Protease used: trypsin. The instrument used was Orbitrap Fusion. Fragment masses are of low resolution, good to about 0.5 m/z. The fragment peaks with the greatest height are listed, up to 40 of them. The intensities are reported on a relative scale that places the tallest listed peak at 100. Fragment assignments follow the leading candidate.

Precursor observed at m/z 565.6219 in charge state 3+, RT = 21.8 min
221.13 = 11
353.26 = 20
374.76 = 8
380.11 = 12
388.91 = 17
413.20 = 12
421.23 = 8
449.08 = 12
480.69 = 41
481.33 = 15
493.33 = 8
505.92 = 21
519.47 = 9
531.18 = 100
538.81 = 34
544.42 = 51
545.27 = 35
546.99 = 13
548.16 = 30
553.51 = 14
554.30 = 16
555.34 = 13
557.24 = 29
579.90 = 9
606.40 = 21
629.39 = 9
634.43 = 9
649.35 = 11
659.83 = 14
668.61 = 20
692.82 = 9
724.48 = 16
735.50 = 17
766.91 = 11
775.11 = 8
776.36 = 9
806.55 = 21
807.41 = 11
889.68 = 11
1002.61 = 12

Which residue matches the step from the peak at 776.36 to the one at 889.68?
The residue matching the gap of 113.32 is leucine or isoleucine (L/I), residue mass 113.08.

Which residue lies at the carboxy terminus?
Lysine [K].

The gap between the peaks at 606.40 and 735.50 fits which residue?
The spacing comes out at 129.10. That corresponds to glutamate (E), residue mass 129.04.

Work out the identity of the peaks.
519.47 = y5; 606.40 = y6; 735.50 = y7; 806.55 = y8; 531.18 = y11++; 668.61 = y13++; 634.43 = b5; 353.26 = b6++; 776.36 = b7; 388.91 = b7++; 889.68 = b8; 480.69 = b9++; 579.90 = b11-H2O++; 629.39 = b12-H2O++; 807.41 = y8 isotope

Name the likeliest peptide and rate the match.
M[Oxidation]LVHHAALAESVGTDK, probability 99%

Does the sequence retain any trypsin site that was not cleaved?
Missed cleavages: none.

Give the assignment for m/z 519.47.
The identity of the m/z 519.47 peak is y5: the last 5 residues (VGTDK), charge 1+.